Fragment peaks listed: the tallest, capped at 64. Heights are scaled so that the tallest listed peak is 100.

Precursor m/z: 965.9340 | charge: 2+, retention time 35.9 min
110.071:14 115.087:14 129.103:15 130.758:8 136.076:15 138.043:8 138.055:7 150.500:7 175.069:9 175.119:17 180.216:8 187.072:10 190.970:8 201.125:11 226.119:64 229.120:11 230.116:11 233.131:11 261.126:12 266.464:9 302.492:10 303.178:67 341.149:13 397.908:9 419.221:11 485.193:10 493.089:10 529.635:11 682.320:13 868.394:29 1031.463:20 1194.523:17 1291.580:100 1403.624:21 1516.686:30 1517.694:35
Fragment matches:
- Y immonium, 136.076
- y1, 175.119
- b2, 187.072
- ID-CO internal, 201.125
- PQ internal, 226.119
- ID internal, 229.120
- PY-CO internal, 233.131
- PY internal, 261.126
- y2, 303.178
- DPQ internal, 341.149
- y5, 682.320
- y6, 868.394
- y7, 1031.463
- y8, 1194.523
- y9, 1291.580
- y11, 1516.686
- y11 13C, 1517.694
Possible sequences:
1. EGIDPQPYYWYTDQR: 99%
Modifications: none; Elemental formula: C89H119N21O28; Explained intensity: 70%; Bond coverage: 9 of 14; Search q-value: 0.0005; Organism: Drosophila melanogaster; Residues whose order the peaks leave open: E1-G2, I3-D4, P5-Q6, Y11-D13

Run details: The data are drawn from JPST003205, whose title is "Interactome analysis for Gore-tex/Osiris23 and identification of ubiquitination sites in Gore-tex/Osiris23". The sample is from Drosophila melanogaster. The study asks how the ER protein Gore-tex/Osiris23 (Gox) drives nanopore formation in Drosophila olfactory hair cuticle through ER-phagy and endocytosis. Affinity purification mass spectrometry of tagged Gox expressed in S2 cells was used to find interacting proteins, and a PTM analysis mapped Gox ubiquitination sites. The sample: strain: Schneider 2 (S2) cells; material: cultured cells; medium: Sf-900II serum-free medium. The digesting enzyme was trypsin.